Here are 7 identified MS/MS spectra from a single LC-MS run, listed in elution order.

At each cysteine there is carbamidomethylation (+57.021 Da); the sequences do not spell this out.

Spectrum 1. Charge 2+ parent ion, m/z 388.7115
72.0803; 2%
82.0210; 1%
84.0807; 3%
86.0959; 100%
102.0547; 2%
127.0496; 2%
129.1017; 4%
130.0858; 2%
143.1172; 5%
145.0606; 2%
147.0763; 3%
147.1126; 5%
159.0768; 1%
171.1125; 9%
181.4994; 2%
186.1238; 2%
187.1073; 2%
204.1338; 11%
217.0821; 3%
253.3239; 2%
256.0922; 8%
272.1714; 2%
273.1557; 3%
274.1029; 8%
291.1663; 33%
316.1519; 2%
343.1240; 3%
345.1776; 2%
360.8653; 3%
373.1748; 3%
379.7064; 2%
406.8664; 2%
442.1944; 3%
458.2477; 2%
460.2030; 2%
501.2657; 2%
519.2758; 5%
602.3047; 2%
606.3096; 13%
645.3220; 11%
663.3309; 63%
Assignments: 147.1126 = y1, 204.1338 = y2, 291.1663 = y3, 519.2758 = y5, 606.3096 = y6, 663.3309 = y7, 171.1125 = b2, 129.1017 = y1-H2O, 130.0858 = y1-NH3, 186.1238 = y2-H2O, 187.1073 = y2-NH3, 273.1557 = y3-H2O, 501.2657 = y5-H2O, 645.3220 = y7-H2O, 143.1172 = a2, 379.7064 = precursor-H2O++, 127.0496 = internal GS-H2O, 145.0606 = internal GS, 217.0821 = internal SE, 256.0922 = internal GSE-H2O, 274.1029 = internal GSE, 316.1519 = internal SEV, 72.0803 = imm(V), 84.0807 = imm(K-NH3), 86.0959 = imm(L/I), 102.0547 = imm(E)
ID: IGSEVSGK - 99%

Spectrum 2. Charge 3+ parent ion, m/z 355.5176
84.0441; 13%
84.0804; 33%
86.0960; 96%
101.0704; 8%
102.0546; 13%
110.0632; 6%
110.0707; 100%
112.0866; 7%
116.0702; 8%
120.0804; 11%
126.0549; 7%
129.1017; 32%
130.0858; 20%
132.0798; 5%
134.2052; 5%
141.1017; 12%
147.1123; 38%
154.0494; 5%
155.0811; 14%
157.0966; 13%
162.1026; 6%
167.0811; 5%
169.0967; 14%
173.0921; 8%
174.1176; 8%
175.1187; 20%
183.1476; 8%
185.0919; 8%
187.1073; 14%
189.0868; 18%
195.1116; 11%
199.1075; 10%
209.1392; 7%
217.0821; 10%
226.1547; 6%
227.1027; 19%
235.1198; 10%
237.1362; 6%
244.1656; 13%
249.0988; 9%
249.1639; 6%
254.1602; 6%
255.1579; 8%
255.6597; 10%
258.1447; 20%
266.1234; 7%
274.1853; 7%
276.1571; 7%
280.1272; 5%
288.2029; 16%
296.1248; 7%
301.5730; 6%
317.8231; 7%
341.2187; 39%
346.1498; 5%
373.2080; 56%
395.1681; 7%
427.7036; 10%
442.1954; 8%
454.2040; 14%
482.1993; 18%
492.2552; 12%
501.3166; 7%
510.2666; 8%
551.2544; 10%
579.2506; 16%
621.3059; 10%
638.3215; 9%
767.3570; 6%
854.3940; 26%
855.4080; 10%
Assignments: 147.1123 = y1, 276.1571 = y2, 373.2080 = y3, 187.1073 = y3++, 510.2666 = y4, 638.3215 = y5, 854.3940 = y7, 427.7036 = y7++, 317.8231 = y8+++, 129.1017 = y1-H2O, 130.0858 = y1-NH3, 258.1447 = y2-H2O, 492.2552 = y4-H2O, 183.1476 = a2, 157.0966 = internal PS-CO, 167.0811 = internal PS-H2O, 185.0919 = internal PS, 189.0868 = internal SE-CO, 199.1075 = internal PE-CO, 217.0821 = internal SE, 227.1027 = internal PE, 235.1198 = internal HP, 266.1234 = internal QH, 395.1681 = internal EQH, 442.1954 = internal PSEQ, 482.1993 = internal SEQH, 579.2506 = internal PSEQH, 84.0441 = imm(E-H2O), 84.0804 = imm(K-NH3), 86.0960 = imm(L/I), 101.0704 = imm(Q), 102.0546 = imm(E), 110.0707 = imm(H)
ID: LPSEQHPEK - 99%

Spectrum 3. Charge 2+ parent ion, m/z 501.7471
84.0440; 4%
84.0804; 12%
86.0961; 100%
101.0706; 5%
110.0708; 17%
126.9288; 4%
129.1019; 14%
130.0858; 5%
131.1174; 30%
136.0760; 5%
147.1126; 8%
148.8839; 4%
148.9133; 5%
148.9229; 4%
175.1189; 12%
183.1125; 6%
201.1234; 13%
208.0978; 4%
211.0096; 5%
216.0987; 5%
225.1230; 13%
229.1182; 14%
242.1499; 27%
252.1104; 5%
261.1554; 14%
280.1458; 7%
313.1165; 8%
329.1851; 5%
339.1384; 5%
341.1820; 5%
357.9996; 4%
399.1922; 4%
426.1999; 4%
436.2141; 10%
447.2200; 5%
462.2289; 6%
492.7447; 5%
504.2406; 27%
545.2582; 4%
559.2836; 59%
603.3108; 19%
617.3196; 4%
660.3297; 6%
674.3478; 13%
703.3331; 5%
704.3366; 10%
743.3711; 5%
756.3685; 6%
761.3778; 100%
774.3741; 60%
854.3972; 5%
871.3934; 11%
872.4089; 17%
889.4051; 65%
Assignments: 175.1189 = y1, 462.2289 = y4, 559.2836 = y5, 280.1458 = y5++, 660.3297 = y6, 774.3741 = y8, 889.4051 = y9, 229.1182 = b2, 756.3685 = y8-H2O, 871.3934 = y9-H2O, 426.1999 = b5-H2O, 201.1234 = a2, 492.7447 = precursor-H2O++, 216.0987 = internal GGT, 84.0440 = imm(E-H2O), 86.0961 = imm(L/I)
ID: IDGGTPGTER - 99%

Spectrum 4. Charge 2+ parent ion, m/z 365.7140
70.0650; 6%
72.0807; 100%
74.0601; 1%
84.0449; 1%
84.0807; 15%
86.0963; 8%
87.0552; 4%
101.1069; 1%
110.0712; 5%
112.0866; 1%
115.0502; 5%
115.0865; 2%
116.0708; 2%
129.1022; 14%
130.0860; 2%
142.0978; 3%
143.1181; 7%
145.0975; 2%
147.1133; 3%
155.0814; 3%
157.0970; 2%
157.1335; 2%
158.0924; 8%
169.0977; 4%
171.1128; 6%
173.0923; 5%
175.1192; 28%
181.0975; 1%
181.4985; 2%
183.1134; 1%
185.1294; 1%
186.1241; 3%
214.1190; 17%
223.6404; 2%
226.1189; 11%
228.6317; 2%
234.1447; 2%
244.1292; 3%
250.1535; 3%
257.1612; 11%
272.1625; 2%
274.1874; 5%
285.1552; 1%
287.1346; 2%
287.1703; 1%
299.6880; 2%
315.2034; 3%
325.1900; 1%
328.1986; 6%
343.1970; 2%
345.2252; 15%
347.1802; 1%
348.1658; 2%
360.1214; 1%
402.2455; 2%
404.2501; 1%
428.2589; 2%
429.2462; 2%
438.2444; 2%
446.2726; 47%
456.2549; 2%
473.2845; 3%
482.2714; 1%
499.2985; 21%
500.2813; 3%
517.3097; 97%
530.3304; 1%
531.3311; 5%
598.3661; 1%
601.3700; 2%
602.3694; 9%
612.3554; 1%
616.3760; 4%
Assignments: 175.1192 = y1, 274.1874 = y2, 345.2252 = y3, 446.2726 = y4, 223.6404 = y4++, 517.3097 = y5, 616.3760 = y6, 115.0502 = b2, 214.1190 = b3, 285.1552 = b4, 158.0924 = y1-NH3, 257.1612 = y2-NH3, 328.1986 = y3-NH3, 428.2589 = y4-H2O, 429.2462 = y4-NH3, 499.2985 = y5-H2O, 500.2813 = y5-NH3, 250.1535 = y5-H2O++, 598.3661 = y6-H2O, 299.6880 = y6-H2O++, 87.0552 = a2, 186.1241 = a3, 129.1022 = internal GV-CO, 143.1181 = internal VA-CO, 145.0975 = internal AT-CO, 155.0814 = internal AT-H2O, 157.0970 = internal GV, 171.1128 = internal VA, 173.0923 = internal AT, 226.1189 = internal ATA-H2O, 244.1292 = internal ATA, 272.1625 = internal VAT, 343.1970 = internal VATA, 72.0807 = imm(V), 74.0601 = imm(T), 112.0866 = imm(R-NH3)
ID: GGVATAVR - 99%

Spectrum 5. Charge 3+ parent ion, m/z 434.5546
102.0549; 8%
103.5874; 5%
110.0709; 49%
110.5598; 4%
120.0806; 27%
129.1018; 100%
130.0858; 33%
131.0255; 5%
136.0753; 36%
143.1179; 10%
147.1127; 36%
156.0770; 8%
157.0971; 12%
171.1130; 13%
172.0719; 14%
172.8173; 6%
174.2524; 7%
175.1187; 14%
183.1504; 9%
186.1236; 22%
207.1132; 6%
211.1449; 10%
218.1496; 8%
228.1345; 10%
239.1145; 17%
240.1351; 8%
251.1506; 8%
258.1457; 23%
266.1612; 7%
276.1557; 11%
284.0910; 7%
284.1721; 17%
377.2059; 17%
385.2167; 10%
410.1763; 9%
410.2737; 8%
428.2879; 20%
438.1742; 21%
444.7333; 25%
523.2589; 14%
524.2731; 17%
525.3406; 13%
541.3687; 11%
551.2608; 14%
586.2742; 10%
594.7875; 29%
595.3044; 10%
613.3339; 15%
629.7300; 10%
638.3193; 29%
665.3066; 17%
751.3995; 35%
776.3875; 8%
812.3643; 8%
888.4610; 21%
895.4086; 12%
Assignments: 147.1127 = y1, 276.1557 = y2, 377.2059 = y3, 524.2731 = y4, 638.3193 = y5, 751.3995 = y6, 888.4610 = y7, 444.7333 = y7++, 594.7875 = y10++, 171.1130 = b2, 551.2608 = b5, 129.1018 = y1-H2O, 130.0858 = y1-NH3, 258.1457 = y2-H2O, 586.2742 = y10-NH3++, 143.1179 = a2, 172.0719 = internal GN, 228.1345 = internal LN, 251.1506 = internal HL, 438.1742 = internal GNEH, 102.0549 = imm(E), 110.0709 = imm(H), 120.0806 = imm(F)
ID: LGNEHLNFTEK - 99%

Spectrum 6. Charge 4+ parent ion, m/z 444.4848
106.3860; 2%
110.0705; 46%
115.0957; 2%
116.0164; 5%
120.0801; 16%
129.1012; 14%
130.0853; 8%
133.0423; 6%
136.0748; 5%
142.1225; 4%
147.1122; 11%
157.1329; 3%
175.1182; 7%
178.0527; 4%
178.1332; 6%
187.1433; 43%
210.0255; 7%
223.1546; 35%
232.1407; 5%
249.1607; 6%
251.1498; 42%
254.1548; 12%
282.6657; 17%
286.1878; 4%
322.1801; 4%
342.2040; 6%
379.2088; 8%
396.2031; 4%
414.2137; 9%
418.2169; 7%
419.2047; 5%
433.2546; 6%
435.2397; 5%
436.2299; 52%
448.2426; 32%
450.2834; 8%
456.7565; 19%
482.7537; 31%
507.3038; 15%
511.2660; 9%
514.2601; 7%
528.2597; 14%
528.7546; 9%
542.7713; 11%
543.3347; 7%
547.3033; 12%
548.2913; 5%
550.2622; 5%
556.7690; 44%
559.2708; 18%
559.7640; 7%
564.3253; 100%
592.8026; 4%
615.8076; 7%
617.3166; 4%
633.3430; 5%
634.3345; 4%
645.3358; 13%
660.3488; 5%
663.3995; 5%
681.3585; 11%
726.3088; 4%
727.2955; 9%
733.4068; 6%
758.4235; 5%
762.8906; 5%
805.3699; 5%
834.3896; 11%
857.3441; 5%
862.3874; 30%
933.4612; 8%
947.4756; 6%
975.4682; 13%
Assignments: 147.1122 = y1, 450.2834 = y3, 507.3038 = y4, 254.1548 = y4++, 564.3253 = y5, 282.6657 = y5++, 663.3995 = y6, 681.3585 = y12++, 762.8906 = y13++, 251.1498 = b2, 414.2137 = b3, 342.2040 = b5++, 448.2426 = b7++, 528.2597 = b8++, 556.7690 = b9++, 129.1012 = y1-H2O, 130.0853 = y1-NH3, 286.1878 = y2-NH3, 433.2546 = y3-NH3, 547.3033 = y5-NH3, 615.8076 = y11-H2O++, 396.2031 = b3-H2O, 223.1546 = a2, 418.2169 = internal GGFR, 110.0705 = imm(H), 120.0801 = imm(F), 133.0423 = imm(C(cam)), 136.0748 = imm(Y)
ID: HLYIRPDCGVGGFRK - 99%

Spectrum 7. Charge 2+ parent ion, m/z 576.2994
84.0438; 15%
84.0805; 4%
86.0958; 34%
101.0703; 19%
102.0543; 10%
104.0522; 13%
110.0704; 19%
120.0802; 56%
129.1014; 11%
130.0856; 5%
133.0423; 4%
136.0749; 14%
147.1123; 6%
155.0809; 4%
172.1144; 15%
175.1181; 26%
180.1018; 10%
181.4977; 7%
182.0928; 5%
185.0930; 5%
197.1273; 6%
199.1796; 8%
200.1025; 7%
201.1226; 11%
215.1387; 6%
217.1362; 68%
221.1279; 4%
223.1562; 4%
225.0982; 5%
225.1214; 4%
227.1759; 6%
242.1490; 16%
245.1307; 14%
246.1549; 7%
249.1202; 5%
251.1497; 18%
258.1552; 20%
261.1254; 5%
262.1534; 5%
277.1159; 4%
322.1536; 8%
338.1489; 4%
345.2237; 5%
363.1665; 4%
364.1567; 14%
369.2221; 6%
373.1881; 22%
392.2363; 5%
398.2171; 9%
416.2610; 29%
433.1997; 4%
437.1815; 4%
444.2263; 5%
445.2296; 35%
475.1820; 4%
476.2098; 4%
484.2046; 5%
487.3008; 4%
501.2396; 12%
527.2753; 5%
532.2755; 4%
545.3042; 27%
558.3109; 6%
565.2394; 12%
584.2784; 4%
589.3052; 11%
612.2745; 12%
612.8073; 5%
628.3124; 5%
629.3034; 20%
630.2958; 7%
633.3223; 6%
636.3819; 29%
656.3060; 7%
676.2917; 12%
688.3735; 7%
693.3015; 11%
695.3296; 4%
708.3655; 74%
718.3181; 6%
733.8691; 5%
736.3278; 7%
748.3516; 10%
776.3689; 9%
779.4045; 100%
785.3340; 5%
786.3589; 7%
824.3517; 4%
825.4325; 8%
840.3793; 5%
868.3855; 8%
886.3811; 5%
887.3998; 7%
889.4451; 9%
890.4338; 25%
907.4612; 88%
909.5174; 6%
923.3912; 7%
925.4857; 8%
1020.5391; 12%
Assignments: 175.1181 = y1, 246.1549 = y2, 345.2237 = y3, 416.2610 = y4, 545.3042 = y5, 708.3655 = y6, 779.4045 = y7, 907.4612 = y8, 1020.5391 = y9, 245.1307 = b2, 373.1881 = b3, 444.2263 = b4, 736.3278 = b6, 889.4451 = y8-H2O, 890.4338 = y8-NH3, 445.2296 = y8-H2O++, 718.3181 = b6-H2O, 217.1362 = a2, 200.1025 = internal QA, 242.1490 = internal LQ, 363.1665 = internal QAY, 84.0438 = imm(E-H2O), 86.0958 = imm(L/I), 101.0703 = imm(Q), 102.0543 = imm(E), 104.0522 = imm(M), 136.0749 = imm(Y)
ID: MLQAYEAVAR - 99%
Probable co-eluting peptide: LHFEEETFQQDM(ox)R, 3+, precursor 575.92. Ions: 251.1497 = b2, 322.1536 = y2, 398.2171 = b3, 437.1815 = y3, 565.2394 = y4, 656.3060 = b5, 693.3015 = y5

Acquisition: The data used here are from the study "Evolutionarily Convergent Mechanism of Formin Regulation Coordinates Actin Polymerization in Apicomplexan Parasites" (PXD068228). The biological source of the sample is Toxoplasma gondii ME49. The study asks how formin 1 (FRM1) in Toxoplasma gondii is positioned at the parasite apex and regulated during the switch from intracellular replication to motility. Proteins bound to beads, likely co-purifying with FRM1, were identified by mass spectrometry; this revealed a complex with a protein methyltransferase. Cleaved with trypsin. The instrument was Orbitrap Eclipse.